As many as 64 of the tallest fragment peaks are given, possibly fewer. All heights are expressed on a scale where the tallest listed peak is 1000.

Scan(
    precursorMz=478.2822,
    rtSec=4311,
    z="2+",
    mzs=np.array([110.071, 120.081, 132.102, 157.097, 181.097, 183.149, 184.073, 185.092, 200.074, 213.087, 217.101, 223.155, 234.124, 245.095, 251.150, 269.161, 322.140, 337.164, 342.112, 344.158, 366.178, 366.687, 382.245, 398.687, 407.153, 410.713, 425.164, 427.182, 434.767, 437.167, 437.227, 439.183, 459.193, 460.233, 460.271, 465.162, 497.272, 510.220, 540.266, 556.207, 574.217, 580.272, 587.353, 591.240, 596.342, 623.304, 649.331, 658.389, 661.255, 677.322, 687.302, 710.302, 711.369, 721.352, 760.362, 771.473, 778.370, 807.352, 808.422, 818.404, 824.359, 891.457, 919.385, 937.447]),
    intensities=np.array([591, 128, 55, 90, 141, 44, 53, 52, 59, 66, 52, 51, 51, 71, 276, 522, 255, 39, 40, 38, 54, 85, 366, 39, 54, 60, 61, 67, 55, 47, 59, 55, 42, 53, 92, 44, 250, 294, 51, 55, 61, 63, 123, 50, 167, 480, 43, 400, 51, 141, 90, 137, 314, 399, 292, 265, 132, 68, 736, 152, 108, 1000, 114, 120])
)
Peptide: SPIAARDLL
Estimated probability: 0.98
PTMs: none
Theoretical neutral mass: 954.5498 Da
Intensity explained: 10%
Bond coverage: 5 of 8
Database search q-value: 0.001
Taxon: Homo sapiens
Precursor neutral mass: 954.550 Da
Ions assigned:
132.10  y1
587.35  y5
658.39  y6
771.47  y7
434.77  y8 2+
185.09  b2
157.10  a2
Probable second peptide in the scan: M[Oxidation]PDVDLHL/2 at m/z 478.23, with b2 245.10, y2 269.16, y3 382.25, b4 459.19, y4 497.27, b5 574.22, y5 596.34, b6 687.30, y6 711.37, y7 808.42, b7 824.36

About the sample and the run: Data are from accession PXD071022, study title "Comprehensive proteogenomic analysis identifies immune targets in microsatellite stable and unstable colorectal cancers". Source organism: Homo sapiens. Sample details: material: primary tumor tissue (rectum); clinical group: rectum adenocarcinoma; extract: HLA class I peptides (W6/32 immunoprecipitation). Proteolytic digestion was not part of the sample preparation. The spectra were recorded on Orbitrap Ascend.